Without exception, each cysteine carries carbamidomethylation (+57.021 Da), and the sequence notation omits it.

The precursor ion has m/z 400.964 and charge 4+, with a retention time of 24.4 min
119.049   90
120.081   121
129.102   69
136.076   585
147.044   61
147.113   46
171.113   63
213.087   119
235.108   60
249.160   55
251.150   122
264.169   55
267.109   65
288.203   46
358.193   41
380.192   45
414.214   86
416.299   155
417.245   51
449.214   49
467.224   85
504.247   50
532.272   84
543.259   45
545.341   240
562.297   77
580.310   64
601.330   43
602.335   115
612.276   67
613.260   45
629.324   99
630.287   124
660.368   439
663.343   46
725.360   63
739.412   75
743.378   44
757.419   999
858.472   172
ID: YLHESITPDEIRK
Est. probability: 99%
Alternatives: nothing close
Mods: none
Intensity explained: 76%
Bond coverage: 9 of 12
Organism: Sordaria macrospora
Precursor neutral mass: 1599.827 Da
Residues whose order the peaks leave open: Y1-H3, I11-R12
Annotated peaks: 129.102 -> y1-H2O; 136.076 -> Y immonium; 147.113 -> y1; 213.087 -> internal PD; 249.160 -> a2; 251.150 -> internal LH; 264.169 -> y4-H2O++; 267.109 -> internal HE; 380.192 -> internal LHE; 414.214 -> b3; 416.299 -> y3; 467.224 -> internal LHES; 543.259 -> b4; 545.341 -> y4; 612.276 -> b5-H2O; 630.287 -> b5; 660.368 -> y5; 725.360 -> b6-H2O; 739.412 -> y6-H2O; 743.378 -> b6; 757.419 -> y6; 858.472 -> y7

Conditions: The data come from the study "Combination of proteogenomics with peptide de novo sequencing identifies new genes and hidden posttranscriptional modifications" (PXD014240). organism=Sordaria macrospora. Conditions of this sample: strain: R19027 (wild type); genotype: wild type; genome: PRJNA391581; material: mycelium; time: 7 days; medium: BMM liquid medium; method: trypsin digestion, pH 8. The peptides come from proteins digested with trypsin.